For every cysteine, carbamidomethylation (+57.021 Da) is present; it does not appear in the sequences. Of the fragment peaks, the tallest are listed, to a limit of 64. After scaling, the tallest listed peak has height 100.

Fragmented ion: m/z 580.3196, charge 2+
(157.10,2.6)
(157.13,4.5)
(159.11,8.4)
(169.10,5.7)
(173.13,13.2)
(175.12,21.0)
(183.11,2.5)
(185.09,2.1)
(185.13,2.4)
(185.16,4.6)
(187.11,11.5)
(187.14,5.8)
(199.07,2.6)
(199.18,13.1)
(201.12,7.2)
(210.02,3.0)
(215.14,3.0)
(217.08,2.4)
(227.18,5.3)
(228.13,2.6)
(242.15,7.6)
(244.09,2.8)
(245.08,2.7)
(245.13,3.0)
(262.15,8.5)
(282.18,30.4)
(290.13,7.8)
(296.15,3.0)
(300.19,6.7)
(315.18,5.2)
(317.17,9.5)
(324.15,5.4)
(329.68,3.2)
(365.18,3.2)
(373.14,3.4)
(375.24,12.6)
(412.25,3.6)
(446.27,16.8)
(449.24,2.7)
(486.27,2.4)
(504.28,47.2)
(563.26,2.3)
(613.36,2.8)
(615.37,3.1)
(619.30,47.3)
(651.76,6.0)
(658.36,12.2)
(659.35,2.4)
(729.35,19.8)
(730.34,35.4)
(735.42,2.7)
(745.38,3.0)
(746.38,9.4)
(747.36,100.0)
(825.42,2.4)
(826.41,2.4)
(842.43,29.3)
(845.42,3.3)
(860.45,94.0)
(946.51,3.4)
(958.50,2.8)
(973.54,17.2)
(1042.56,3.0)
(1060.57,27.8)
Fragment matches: {"y(1)": 175.12, "y(2)": 262.15, "y(3)": 375.24, "y(4)": 504.28, "y(5)": 619.30, "y(6)": 747.36, "y(7)": 860.45, "y(8)": 973.54, "y(9)": 1060.57, "b(2)": 187.11, "b(3)": 300.19, "y(2)-NH3": 245.13, "y(6)-H2O": 729.35, "y(6)-NH3": 730.34, "y(6)-H2O 2+": 365.18, "y(7)-H2O": 842.43, "b(2)-H2O": 169.10, "b(3)-H2O": 282.18, "a(2)": 159.11, "internal SL-CO": 173.13, "internal SL-H2O": 183.11, "internal LI-CO": 199.18, "internal SL": 201.12, "internal DE-CO": 217.08, "internal LI": 227.18, "internal IQ": 242.15, "internal QD": 244.09, "internal DE": 245.08, "internal QDE": 373.14}
Peptide matches:
- VSLIQDELSR, probability 99%
Modified residues: none | Chemical formula: C49H86N14O18 | Calculated monoisotopic mass: 1158.6245 Da | Mass error: +0.2 ppm | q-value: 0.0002 | Neutral mass: 1158.625 Da | Residues the ladder does not order: none

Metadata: The sample: organism: Carassius carassius. The proteins underwent trypsin digestion. Data acquired on Q Exactive.